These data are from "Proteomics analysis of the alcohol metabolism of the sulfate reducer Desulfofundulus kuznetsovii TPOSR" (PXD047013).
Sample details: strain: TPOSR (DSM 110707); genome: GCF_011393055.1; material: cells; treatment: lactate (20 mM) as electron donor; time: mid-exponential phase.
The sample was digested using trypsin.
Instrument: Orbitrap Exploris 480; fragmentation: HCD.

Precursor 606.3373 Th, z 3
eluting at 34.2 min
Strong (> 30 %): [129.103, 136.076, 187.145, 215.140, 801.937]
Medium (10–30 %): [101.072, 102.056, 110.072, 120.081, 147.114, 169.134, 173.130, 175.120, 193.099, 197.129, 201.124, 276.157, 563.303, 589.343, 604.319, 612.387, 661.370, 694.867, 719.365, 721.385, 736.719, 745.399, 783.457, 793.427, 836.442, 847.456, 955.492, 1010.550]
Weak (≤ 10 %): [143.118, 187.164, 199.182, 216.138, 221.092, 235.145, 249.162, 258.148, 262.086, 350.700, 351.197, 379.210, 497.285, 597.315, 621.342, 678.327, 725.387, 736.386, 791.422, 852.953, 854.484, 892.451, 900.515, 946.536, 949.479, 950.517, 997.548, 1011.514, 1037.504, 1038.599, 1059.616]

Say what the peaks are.
y1 147.114 | y2 276.157 | y7 719.365 | y8 847.456 | y9 946.536 | y10 1059.616 | y13(2+) 694.867 | y14(2+) 745.399 | y15(2+) 801.937 | b2 215.140 | y1-H2O 129.103 | y2-H2O 258.148 | y14-H2O(2+) 736.386 | y15-NH3(2+) 793.427 | b2-H2O 197.129 | a2 187.145 | imm. E 102.056

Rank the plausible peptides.
TILTAEELVKASGLDEK (high)

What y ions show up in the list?
y1, y2, y7, y8, y9, y10, y13, y14 and y15.

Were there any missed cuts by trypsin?
The sequence shows 1: after K10.